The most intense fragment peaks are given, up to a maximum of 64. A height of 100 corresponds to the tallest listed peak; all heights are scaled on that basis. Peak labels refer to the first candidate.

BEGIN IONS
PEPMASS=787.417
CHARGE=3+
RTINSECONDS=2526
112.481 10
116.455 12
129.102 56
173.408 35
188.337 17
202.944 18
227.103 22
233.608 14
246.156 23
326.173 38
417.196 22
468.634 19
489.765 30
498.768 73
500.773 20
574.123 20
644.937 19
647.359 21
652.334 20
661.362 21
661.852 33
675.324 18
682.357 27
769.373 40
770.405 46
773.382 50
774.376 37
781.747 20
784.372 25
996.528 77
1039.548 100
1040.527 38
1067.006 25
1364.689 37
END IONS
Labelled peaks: 129.102 y1-18, 227.103 internal-EP, 326.173 internal-VPE, 417.196 b3, 489.765 b9-18^2, 498.768 b9^2, 652.334 b12-18^2, 661.362 b12^2, 769.373 b7, 770.405 y8, 781.747 precursor-17^3, 996.528 b9, 1039.548 y11, 1364.689 y14
Possible sequences: {"RMEPPASKVPEVPTAPATDAAPK": "low"}

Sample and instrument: Origin (species): Homo sapiens. RNA pulldown from HepG2 lysate with biotinylated LINC01186 or EGFP RNA; SDS-PAGE, Coomassie staining, in-gel trypsin digestion, ZipTip C18 cleanup; LC-MS/MS on Orbitrap Fusion; Proteome Discoverer 2.1 search. Conditions of this sample: strain: HepG2; material: cell lysate; extract: RNA pulldown, in-gel tryptic digest. The peptides come from proteins digested with trypsin. The mass spectrometer used was Orbitrap Fusion, with HCD as the fragmentation method.